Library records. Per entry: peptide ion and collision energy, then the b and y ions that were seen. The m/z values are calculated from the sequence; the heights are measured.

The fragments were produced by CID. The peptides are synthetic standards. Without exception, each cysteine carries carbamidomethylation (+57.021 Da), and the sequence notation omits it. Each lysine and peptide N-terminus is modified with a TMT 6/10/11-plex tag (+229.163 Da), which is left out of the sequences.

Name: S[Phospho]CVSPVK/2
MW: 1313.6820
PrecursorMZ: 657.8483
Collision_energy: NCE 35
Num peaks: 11
330.22 1 y4^2+
376.28 53 y1
397.17 25 b1
475.34 10 y2
557.20 3 b2
572.40 100 y3
743.30 6 b4
758.50 17 y5
840.35 3 b5
918.53 43 y6
939.42 20 b6

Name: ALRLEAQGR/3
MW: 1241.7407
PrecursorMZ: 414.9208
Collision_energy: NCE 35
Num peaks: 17
175.12 19 y1
216.12 4 y4^2+
232.14 12 y2
285.70 56 b3^2+
301.21 31 b1
337.19 4 y6^2+
342.24 10 b4^2+
360.20 25 y3
406.76 79 b5^2+
431.24 100 y4
442.28 23 b6^2+
471.78 15 y8^2+
506.31 71 b7^2+
534.82 69 b8^2+
560.28 40 y5
673.36 29 y6
683.48 4 b4

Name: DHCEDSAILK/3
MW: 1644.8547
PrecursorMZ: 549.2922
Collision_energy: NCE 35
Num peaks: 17
301.73 1 y3^2+
321.65 1 b3^2+
376.28 53 y1
386.17 7 b4^2+
443.68 17 b5^2+
482.26 3 b2
487.20 26 b6^2+
489.36 91 y2
522.72 91 b7^2+
579.26 100 b8^2+
582.81 1 y8^2+
602.44 35 y3
635.80 43 b9^2+
673.48 8 y4
760.51 4 y5
875.54 2 y6
1044.43 4 b7

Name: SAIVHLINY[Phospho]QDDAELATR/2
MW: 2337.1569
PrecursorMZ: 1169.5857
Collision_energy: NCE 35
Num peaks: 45
347.20 5 y3
388.24 28 b2
460.29 26 y4
501.32 56 b3
509.74 3 y9^2+
589.33 15 y5
600.39 70 b4
631.26 2 y10^2+
660.37 100 y6
688.28 11 y11^2+
724.88 5 b10^2+
737.45 65 b5
744.82 11 y12^2+
775.39 76 y7
782.39 8 b11^2+
801.36 6 y13^2+
839.91 18 b12^2+
850.53 76 b6
869.89 23 y14^2+
875.42 24 b13^2+
890.42 32 y8
919.43 20 y15^2+
939.95 25 b14^2+
963.62 73 b7
975.97 23 y16^2+
996.49 29 b15^2+
1011.49 16 y17^2+
1018.48 32 y9
1032.01 18 b16^2+
1077.66 57 b8
1082.53 37 b17^2+
1261.51 28 y10
1320.69 25 b9
1375.55 53 y11
1448.75 11 b10
1488.64 57 y12
1563.78 69 b11
1601.72 30 y13
1678.80 64 b12
1738.78 61 y14
1749.84 12 b13
1837.85 26 y15
1878.88 16 b14
1950.93 8 y16
1991.97 10 b15

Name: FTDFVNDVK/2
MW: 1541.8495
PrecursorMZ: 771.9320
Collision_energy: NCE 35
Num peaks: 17
376.28 16 y1
377.24 11 b1
475.34 79 y2
475.78 5 y6^2+
478.29 7 b2
590.37 7 y3
593.31 83 b3
704.41 18 y4
740.38 21 b4
803.48 10 y5
839.45 18 b5
950.55 73 y6
953.49 8 b6
1065.58 12 y7
1068.52 100 b7
1166.63 18 y8
1167.59 15 b8

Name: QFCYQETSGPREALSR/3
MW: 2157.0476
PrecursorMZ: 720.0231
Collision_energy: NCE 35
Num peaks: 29
262.15 3 y2
358.23 22 b1
375.24 3 y3
414.74 5 y7^2+
443.25 7 y8^2+
446.27 17 y4
486.76 10 y9^2+
505.30 12 b2
537.29 100 y10^2+
575.31 21 y5
601.81 9 y11^2+
665.33 53 b3
731.42 2 y6
747.37 12 y13^2+
792.38 12 b11^2+
827.39 19 y14^2+
828.47 19 y7
856.90 41 b12^2+
885.49 7 y8
892.42 19 b13^2+
900.92 34 y15^2+
948.96 16 b14^2+
956.45 50 b5
972.52 3 y9
992.48 66 b15^2+
1073.57 2 y10
1085.49 31 b6
1186.54 9 b7
1330.67 3 y12

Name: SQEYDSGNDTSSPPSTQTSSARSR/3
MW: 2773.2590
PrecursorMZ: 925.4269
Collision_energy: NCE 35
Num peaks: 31
317.20 1 b1
445.26 2 b2
574.30 7 b3
589.30 1 y11^2+
637.83 20 y12^2+
663.35 2 y6
681.34 4 y13^2+
724.86 4 y14^2+
737.37 6 b4
775.38 100 y15^2+
832.90 2 y16^2+
852.39 50 b5
889.92 2 y17^2+
892.46 2 y8
939.43 5 b6
961.94 43 y19^2+
996.45 2 b7
1019.46 2 y20^2+
1100.99 6 y21^2+
1110.49 3 b8
1165.51 2 y22^2+
1177.59 2 y11
1225.52 37 b9
1229.54 2 y23^2+
1257.06 1 b22^2+
1274.64 3 y12
1300.58 6 b23^2+
1326.56 2 b10
1413.60 2 b11
1500.63 7 b12
1549.76 1 y15

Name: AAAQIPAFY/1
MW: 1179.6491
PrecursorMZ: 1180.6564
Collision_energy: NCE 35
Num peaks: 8
372.24 7 b2
443.28 13 b3
497.24 3 y4
571.34 67 b4
684.42 100 b5
781.48 2 b6
852.51 13 b7
999.58 33 b8

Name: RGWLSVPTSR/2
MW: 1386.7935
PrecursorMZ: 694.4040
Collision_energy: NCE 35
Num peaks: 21
386.27 47 b1
415.25 8 b5^2+
443.29 31 b2
460.25 37 y4
464.78 8 b6^2+
473.26 8 y8^2+
501.77 4 y9^2+
513.31 10 b7^2+
559.32 16 y5
563.83 18 b8^2+
607.35 22 b9^2+
629.37 14 b3
646.35 18 y6
742.46 12 b4
759.44 6 y7
829.49 16 b5
928.56 61 b6
945.52 10 y8
1002.54 100 y9
1126.66 6 b8
1213.69 25 b9

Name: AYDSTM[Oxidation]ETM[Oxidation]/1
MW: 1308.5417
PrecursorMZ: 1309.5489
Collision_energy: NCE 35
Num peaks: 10
464.27 10 b2
579.30 100 b3
666.33 13 b4
731.26 2 y6
767.38 23 b5
846.29 1 y7
914.41 22 b6
1009.35 8 y8
1043.46 62 b7
1144.50 84 b8

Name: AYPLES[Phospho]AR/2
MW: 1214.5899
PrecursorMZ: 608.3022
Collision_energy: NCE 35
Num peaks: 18
175.12 13 y1
246.16 58 y2
271.60 1 y4^2+
301.21 13 b1
328.14 1 y5^2+
376.67 37 y6^2+
413.15 11 y3
458.20 5 y7^2+
464.27 37 b2
542.20 19 y4
561.32 100 b3
655.28 9 y5
674.41 18 b4
752.33 24 y6
803.45 23 b5
915.40 11 y7
970.45 2 b6
1041.49 14 b7

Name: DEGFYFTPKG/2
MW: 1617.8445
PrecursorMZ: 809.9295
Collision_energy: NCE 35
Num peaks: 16
345.20 26 b1
433.30 5 y2
474.24 23 b2
530.35 100 y3
531.26 35 b3
631.40 37 y4
678.33 38 b4
772.41 37 b9^2+
778.47 37 y5
841.39 41 b5
941.53 31 y6
988.46 42 b6
1088.60 10 y7
1089.51 53 b7
1145.62 27 y8
1274.66 14 y9